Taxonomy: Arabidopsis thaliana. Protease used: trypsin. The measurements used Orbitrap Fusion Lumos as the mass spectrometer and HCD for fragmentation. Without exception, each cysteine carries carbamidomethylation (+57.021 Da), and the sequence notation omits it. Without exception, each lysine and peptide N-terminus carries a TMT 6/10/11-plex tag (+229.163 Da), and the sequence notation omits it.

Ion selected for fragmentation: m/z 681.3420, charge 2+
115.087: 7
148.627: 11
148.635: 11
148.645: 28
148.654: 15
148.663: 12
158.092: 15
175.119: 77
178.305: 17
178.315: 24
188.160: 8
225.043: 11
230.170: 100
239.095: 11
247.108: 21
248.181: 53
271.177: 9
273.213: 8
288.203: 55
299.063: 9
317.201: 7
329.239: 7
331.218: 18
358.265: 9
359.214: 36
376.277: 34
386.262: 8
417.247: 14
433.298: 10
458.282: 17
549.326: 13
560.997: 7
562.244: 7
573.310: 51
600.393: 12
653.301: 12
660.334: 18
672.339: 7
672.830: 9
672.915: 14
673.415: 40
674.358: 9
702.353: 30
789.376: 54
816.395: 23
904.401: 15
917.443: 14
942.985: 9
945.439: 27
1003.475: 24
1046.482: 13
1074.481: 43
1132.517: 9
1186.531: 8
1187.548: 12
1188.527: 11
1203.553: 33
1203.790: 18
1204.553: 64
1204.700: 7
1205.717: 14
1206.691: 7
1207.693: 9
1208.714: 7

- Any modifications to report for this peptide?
  None to report.

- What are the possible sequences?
  - EVDENEELR (very strong)

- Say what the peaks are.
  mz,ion
158.092,y1-NH3
175.119,y1
230.170,tag ion
271.177,y2-NH3
288.203,y2
331.218,a1
359.214,b1
417.247,y3
458.282,b2
573.310,b3
660.334,y5
672.339,prec-H2O++
672.830,prec-NH3++
674.358,a4
702.353,b4
789.376,y6
816.395,b5
904.401,y7
917.443,a6
945.439,b6
1003.475,y8
1046.482,a7
1074.481,b7